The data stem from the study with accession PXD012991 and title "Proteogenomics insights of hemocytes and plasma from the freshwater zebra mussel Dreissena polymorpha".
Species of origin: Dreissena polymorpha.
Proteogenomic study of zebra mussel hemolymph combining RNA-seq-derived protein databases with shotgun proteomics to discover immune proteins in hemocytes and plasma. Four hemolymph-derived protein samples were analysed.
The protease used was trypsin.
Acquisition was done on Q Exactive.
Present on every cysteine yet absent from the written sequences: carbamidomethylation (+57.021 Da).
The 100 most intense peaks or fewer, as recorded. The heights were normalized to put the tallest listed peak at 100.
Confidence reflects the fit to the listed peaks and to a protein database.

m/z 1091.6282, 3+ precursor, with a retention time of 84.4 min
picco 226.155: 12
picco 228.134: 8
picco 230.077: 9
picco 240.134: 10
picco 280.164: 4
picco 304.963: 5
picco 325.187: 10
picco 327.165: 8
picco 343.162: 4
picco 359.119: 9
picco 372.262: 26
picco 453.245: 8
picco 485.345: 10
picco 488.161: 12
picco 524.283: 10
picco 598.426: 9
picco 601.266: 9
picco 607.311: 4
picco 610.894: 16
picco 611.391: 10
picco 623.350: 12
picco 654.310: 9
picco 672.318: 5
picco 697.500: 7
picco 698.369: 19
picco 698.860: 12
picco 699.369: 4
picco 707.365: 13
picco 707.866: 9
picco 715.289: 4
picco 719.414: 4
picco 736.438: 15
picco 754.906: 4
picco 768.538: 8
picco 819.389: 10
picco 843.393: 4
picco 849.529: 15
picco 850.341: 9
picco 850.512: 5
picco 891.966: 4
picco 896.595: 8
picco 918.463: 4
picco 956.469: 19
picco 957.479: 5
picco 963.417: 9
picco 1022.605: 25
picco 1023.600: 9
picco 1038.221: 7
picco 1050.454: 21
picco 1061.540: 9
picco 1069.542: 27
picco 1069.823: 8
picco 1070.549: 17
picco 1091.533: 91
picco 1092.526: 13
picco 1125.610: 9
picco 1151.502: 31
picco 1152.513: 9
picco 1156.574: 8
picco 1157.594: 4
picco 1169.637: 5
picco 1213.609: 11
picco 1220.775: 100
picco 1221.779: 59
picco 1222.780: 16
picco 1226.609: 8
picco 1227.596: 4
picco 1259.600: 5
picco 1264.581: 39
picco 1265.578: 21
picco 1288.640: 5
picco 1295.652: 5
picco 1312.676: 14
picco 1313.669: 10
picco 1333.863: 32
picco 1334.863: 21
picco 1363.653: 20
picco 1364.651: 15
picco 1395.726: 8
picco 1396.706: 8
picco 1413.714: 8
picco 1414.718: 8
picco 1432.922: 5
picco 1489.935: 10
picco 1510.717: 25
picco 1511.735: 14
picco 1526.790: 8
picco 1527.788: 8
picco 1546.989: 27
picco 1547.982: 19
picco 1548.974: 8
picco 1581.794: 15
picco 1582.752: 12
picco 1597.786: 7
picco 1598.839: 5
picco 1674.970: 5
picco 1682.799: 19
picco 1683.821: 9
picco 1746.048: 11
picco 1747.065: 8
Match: NDEELNKLLSGVTIAQGGVLPNIQAVLLPKK selected as M+1 [fairly high]
PTMs: none; Chemical formula: C146H251N39O45; Theoretical neutral mass: 3270.8551 Da; Cleavages seen: 23 of 30; Measured neutral mass: 3271.863 Da (M+1 peak); Residues whose order the peaks leave open: N1-D2, L5-N6, A15-Q16, P21-I23, P29-K31
Interpreted peaks: internal PK at 226.16, internal LN at 228.13, b2 at 230.08, internal LPN at 325.19, b3 at 359.12, y3 at 372.26, internal PNIQ at 453.25, y4 at 485.35, b4 at 488.16, internal PNIQA at 524.28, y5 at 598.43, b11^2 at 607.31, y11^2 at 610.89, y11^2+i at 611.39, internal PNIQAV at 623.35, y6 at 697.50, b13-H2O^2 at 698.37, b13-NH3^2 at 698.86, b13^2 at 707.37, b13^2+i at 707.87, b6 at 715.29, b14-H2O^2 at 754.91, y7 at 768.54, b7 at 843.39, b17^2 at 891.97, y8 at 896.60, b8 at 956.47, b8+i at 957.48, b9 at 1069.54, b9+i at 1070.55, b10 at 1156.57, b11 at 1213.61, y11 at 1220.78, y11+i at 1221.78, y11+2i at 1222.78, b12-NH3 at 1295.65, b12 at 1312.68, b12+i at 1313.67, y12 at 1333.86, y12+i at 1334.86, b13-H2O at 1395.73, b13-NH3 at 1396.71, b13 at 1413.71, b13+i at 1414.72, y13 at 1432.92, y14 at 1489.94, b14 at 1526.79, b14+i at 1527.79, y15 at 1546.99, y15+i at 1547.98, y15+2i at 1548.97, y17 at 1746.05, y17+i at 1747.07